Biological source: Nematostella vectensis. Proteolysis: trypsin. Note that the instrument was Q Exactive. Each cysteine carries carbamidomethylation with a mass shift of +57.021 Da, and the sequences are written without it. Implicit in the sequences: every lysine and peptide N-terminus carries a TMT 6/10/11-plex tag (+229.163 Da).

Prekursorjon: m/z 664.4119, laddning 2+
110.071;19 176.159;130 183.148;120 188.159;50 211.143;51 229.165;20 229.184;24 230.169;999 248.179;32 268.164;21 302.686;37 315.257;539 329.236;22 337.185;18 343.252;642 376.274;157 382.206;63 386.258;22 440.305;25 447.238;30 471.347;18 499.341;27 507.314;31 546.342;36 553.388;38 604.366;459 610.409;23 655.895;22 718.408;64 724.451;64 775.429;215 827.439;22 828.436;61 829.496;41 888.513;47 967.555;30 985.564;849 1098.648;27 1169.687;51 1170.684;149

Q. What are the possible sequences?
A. IPIGNPMK 99%

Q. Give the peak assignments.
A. 376.27 [y1] | 507.31 [y2] | 604.37 [y3] | 718.41 [y4] | 775.43 [y5] | 888.51 [y6] | 985.56 [y7] | 343.25 [b1] | 440.31 [b2] | 553.39 [b3] | 610.41 [b4] | 724.45 [b5] | 315.26 [a1] | 655.90 [prec-NH3^2+] | 183.15 [internal PI-CO] | 211.14 [internal PI] | 268.16 [internal PIG] | 382.21 [internal PIGN] | 230.17 [tag ion]

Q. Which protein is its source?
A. Integrin alpha-2 domain-containing protein (NEMVEDRAFT_v1g238305, A7RHH6), residues 920 to 927.

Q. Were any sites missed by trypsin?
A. The peptide contains none.

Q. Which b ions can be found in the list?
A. b1, b2, b3, b4 and b5.